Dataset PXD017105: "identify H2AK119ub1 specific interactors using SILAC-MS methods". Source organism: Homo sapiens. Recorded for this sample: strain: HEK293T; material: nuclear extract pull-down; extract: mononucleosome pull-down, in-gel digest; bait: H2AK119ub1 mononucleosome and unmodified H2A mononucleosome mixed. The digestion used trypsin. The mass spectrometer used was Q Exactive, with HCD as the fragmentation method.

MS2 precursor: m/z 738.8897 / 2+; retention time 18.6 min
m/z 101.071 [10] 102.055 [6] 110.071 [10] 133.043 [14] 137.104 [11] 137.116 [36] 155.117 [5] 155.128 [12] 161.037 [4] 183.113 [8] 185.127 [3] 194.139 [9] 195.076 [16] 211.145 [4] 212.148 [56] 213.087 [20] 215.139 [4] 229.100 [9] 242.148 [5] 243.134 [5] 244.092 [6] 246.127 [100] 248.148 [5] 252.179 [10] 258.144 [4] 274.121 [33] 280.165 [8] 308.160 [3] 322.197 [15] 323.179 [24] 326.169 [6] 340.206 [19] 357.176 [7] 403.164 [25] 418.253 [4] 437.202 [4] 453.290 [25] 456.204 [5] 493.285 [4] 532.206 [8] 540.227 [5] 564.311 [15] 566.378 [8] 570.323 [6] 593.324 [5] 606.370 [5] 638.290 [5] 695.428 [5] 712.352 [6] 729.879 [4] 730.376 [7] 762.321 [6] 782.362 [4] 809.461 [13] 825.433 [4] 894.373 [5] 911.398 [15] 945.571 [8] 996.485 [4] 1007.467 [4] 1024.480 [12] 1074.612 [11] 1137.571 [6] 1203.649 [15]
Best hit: C[Carbamidomethyl]LEEK[Label:13C(6)15N(2)]NEILQGK[Label:13C(6)15N(2)] - 0.99
PTMs: carbamidomethylation on C1, a heavy SILAC label on K5 and a heavy SILAC label on K12
Precursor error: +1.6 ppm
Matched intensity: 75%
From protein: Nuclear mitotic apparatus protein 1 (NUMA1, Q14980)
Position in protein: 375-386
Organism: Homo sapiens
Neutral mass: 1475.765 Da
Fragment annotation:
mz,ion
246.127,a2
212.148,y2
137.116,y1-H2O
274.121,b2
453.290,y4
403.164,b3
323.179,y3-NH3
340.206,y3
322.197,y3-H2O
911.398,b7
1203.649,y10
133.043,a1
809.461,y7
155.128,y1
1024.480,b8
1074.612,y9
101.071,immonium Q
194.139,y2-H2O
532.206,b4
945.571,y8
566.378,y5
730.376,prec-NH3 2+
357.176,int. NEI
244.092,int. NE
102.055,immonium E
1137.571,b9
593.324,y10-H2O 2+
456.204,b7 2+
894.373,b7-NH3
695.428,y6
242.148,int. LQ
243.134,int. LE
1007.467,b8-NH3
782.362,b6
215.139,int. LE-CO
729.879,prec-H2O 2+
996.485,a8
493.285,int. K[Label:13C(6)15N(2)]NEI